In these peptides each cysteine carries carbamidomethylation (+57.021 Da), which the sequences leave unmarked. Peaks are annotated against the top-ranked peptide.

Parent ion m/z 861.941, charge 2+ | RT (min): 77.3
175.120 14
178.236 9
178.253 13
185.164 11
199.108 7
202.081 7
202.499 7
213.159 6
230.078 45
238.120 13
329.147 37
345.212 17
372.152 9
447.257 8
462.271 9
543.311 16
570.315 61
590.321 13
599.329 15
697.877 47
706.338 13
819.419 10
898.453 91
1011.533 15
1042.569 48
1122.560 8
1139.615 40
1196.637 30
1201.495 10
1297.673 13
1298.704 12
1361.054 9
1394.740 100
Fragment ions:
175.12,y(1)
462.27,y(4)
590.32,y(5)
1042.57,y(9)
1139.62,y(10)
570.32,y(10) 2+
1196.64,y(11)
1297.67,y(12)
1394.74,y(13)
697.88,y(13) 2+
230.08,b(2)
329.15,b(3)
202.08,a(2)
199.11,internal-PT
Best hit: NDVPTGPPQNLQSTVR - 99%
Chemical formula: C72H119N23O26 | Backbone bonds with an ion: 9 of 15 | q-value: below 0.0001 | Source protein: Fibronectin type-III domain-containing protein (let-805, Q9UB28) | Organism: Caenorhabditis elegans

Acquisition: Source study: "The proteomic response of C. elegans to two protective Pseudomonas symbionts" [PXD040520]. In terms of species, the sample is from Caenorhabditis elegans. Sample details: material: whole body; genotype: wild type; treatment: Escherichia coli OP50 (control); time: 12 h post L4 (young adult); medium: peptone-free medium plates. Digestion was done with trypsin. Measured on Orbitrap Fusion Lumos (HCD).